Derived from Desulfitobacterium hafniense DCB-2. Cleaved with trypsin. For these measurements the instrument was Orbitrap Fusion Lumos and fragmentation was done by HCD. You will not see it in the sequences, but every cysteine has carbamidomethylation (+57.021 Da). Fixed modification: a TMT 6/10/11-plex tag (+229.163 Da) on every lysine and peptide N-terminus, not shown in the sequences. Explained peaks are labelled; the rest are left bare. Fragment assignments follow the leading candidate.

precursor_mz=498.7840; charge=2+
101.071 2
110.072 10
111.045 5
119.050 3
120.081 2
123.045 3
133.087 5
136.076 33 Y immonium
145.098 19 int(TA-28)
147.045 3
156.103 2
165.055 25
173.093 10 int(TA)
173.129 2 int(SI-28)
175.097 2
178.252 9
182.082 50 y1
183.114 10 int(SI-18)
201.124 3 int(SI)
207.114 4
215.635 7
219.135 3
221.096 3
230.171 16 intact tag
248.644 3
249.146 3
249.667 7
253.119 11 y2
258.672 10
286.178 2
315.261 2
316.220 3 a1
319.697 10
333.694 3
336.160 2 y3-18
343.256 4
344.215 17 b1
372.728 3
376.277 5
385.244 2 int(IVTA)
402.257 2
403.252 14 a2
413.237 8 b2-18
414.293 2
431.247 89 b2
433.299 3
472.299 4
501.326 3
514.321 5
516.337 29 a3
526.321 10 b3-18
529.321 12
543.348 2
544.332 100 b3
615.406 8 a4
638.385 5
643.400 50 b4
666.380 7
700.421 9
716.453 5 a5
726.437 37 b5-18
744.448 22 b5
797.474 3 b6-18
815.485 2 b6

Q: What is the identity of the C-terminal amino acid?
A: Tyrosine (Y)

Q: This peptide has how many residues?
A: It has 7 residues.

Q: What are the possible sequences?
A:
1) NSIVTAY | 0.99

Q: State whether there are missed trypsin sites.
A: None present.

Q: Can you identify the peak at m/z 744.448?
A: m/z 744.448 corresponds to b5, i.e. the first 5 residues (NSIVT), charge 1+.

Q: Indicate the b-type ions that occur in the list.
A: b1, b2, b3, b4, b5 and b6.